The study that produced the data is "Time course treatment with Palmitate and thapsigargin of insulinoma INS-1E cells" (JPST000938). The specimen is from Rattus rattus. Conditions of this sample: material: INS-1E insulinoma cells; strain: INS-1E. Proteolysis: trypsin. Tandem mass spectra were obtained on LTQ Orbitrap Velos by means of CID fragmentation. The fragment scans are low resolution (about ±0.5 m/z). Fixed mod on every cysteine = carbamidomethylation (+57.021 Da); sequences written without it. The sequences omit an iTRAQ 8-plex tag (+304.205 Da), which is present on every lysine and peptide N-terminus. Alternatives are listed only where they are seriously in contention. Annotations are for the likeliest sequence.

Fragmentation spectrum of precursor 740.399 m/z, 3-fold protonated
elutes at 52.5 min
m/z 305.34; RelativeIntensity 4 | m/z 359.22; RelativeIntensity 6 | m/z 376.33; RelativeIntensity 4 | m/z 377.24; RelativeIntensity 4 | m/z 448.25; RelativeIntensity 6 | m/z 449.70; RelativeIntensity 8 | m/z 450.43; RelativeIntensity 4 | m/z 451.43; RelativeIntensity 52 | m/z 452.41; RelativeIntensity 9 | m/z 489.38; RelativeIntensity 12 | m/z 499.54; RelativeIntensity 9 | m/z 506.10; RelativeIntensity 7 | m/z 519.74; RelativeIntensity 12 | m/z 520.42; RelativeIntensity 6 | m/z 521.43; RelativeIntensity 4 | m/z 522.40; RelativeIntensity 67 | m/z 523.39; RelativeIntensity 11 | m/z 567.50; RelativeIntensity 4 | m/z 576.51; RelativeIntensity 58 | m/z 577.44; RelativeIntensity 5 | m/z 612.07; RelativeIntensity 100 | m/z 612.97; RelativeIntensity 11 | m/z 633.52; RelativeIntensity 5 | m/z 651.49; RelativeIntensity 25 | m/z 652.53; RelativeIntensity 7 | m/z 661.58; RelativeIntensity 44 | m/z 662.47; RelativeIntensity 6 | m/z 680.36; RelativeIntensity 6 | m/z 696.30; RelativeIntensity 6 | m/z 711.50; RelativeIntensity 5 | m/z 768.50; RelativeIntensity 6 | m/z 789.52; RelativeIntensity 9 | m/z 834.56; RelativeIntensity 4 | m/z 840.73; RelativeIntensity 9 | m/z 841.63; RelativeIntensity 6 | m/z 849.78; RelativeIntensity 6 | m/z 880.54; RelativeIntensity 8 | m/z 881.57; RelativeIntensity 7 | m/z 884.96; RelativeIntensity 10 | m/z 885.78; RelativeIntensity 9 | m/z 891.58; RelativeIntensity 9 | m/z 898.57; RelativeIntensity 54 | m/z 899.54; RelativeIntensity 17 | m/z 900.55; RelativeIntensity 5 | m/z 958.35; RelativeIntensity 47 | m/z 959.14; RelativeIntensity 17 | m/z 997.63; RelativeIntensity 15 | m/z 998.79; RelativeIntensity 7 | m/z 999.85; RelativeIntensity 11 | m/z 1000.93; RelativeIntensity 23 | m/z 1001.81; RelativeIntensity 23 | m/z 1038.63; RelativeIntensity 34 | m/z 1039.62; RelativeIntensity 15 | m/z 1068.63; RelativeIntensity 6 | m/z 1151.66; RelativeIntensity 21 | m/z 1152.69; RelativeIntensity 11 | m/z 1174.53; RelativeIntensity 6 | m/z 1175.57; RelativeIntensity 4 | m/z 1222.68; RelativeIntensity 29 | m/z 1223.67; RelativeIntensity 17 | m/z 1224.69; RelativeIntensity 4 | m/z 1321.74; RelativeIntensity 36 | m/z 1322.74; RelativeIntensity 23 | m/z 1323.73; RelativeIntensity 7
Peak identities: {"451.43": "y1 +K", "522.40": "y2 +A", "651.49": "y3 +E", "898.57": "y5 +CS", "997.63": "y6 +V", "499.54": "y6²⁺", "1068.63": "y7 +A", "376.33": "b1 +A", "489.38": "b2 +L", "834.56": "b5 +TED", "891.58": "b6 +G", "1038.63": "b7 +F", "519.74": "b7²⁺", "1151.66": "b8 +L", "576.51": "b8²⁺", "1222.68": "b9 +A", "612.07": "b9²⁺", "1321.74": "b10 +V", "661.58": "b10²⁺", "884.96": "b14²⁺", "633.52": "y3-H2O", "880.54": "y5-H2O", "567.50": "b8-H2O²⁺", "840.73": "b13-H2O²⁺", "452.41": "y1 isotope", "523.39": "y2 isotope", "899.54": "y5 isotope", "998.79": "y6 isotope", "1039.62": "b7 isotope", "1152.69": "b8 isotope", "1223.67": "b9 isotope", "1322.74": "b10 isotope"}
Candidate peptides: {"ALTEDGFLAVCSEAK": "99%"}
Monoisotopic mass: 2218.1765 Da; Cleavages seen: 11 of 14; Observed mass: 2218.175 Da; Order not shown by the fragments: T3-D5, C11-S12